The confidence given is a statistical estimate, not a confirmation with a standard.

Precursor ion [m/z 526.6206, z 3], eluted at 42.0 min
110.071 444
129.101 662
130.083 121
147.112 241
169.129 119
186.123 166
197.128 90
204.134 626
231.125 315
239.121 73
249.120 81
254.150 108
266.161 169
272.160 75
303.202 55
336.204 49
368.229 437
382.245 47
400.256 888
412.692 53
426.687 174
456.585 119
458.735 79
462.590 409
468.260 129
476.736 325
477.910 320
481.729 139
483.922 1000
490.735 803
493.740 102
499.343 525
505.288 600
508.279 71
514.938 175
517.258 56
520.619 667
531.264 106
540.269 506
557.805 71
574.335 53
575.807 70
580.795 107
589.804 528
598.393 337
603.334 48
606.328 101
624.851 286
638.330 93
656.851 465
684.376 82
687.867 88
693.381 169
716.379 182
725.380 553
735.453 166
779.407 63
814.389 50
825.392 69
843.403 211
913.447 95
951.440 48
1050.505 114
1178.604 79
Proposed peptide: KHTM[Oxidation]ESLHVVPVGK [medium]
Observed mass: 1576.840 Da
Matched peaks:
110.07	imm. H
129.10	y1-H2O+
147.11	y1+
186.12	y2-H2O+
197.13	internal-VP
204.13	y2+
254.15	internal-PVG
266.16	b2+
303.20	y3+
336.20	internal-HVV
368.23	y7++
382.25	y4-H2O+
400.26	y4+
481.73	b8-H2O++
483.92	y13+++
490.74	b8++
505.29	p-CH4SO+++
520.62	p-H2O+++
531.26	b9-H2O++
540.27	b9++
580.80	b10-H2O++
589.80	b10++
598.39	y6+
606.33	y11++
624.85	y12-CH4SO++
638.33	b11++
656.85	y12++
687.87	b12++
693.38	y13-CH4SO++
716.38	b13++
725.38	y13++
735.45	y7+
779.41	b7-CH4SO+
825.39	b7-H2O+
843.40	b7+
1178.60	b10+

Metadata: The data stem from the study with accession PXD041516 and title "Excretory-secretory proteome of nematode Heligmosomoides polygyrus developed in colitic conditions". Sampled organism(s): Heligmosomoides polygyrus bakeri. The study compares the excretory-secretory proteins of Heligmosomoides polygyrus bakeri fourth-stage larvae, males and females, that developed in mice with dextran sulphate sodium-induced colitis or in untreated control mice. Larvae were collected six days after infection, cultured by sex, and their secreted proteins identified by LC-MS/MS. Conditions of this sample: material: excretory-secretory products; time: L4 stage (6 days post infection). The peptides result from digestion with trypsin. The instrument was LTQ Orbitrap Elite.